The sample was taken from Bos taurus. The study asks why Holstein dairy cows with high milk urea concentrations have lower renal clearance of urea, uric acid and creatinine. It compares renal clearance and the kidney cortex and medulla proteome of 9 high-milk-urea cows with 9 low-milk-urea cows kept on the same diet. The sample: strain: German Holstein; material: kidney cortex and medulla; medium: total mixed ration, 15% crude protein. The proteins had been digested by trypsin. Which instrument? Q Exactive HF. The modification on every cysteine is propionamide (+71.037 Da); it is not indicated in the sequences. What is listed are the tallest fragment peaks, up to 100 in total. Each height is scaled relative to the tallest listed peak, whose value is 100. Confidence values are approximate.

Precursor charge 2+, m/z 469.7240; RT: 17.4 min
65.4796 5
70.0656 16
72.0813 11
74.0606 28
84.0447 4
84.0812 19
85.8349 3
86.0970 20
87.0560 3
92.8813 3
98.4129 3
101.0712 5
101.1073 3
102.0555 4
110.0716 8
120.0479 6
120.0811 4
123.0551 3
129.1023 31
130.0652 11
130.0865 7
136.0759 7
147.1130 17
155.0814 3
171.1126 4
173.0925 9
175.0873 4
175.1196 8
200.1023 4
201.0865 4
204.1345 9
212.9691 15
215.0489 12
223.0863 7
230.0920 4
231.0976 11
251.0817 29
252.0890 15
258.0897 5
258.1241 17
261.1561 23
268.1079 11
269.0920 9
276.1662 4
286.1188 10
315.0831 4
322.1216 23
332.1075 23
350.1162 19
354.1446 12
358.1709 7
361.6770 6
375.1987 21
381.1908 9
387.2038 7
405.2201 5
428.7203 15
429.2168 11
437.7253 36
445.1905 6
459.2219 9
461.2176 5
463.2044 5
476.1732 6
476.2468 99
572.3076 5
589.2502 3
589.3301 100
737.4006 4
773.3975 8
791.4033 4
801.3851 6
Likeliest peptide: M(ox)W(ox)ITNGGK
Probability: 0.90
Precursor mass error: +0.7 ppm
Share of listed intensity explained: 61%
Bonds covered: 7 of 7
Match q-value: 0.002
Protein's organism: Bos taurus
Fragment assignments:
74.0606  T immonium
84.0812  K-NH3 immonium
86.0970  L/I immonium
87.0560  N immonium
101.1073  K immonium
120.0479  a1
129.1023  y1-H2O
130.0865  y1-NH3
147.1130  y1
204.1345  y2
261.1561  y3
286.1188  b2-CH4SO
322.1216  a2
332.1075  b2-H2O
350.1162  b2
358.1709  y4-NH3
375.1987  y4
387.2038  y7-H2O^2
437.7253  p-CH4SO^2
445.1905  b3-H2O
459.2219  y5-NH3
463.2044  b3
476.2468  y5
572.3076  y6-NH3
589.3301  y6
773.3975  y7-H2O
791.4033  y7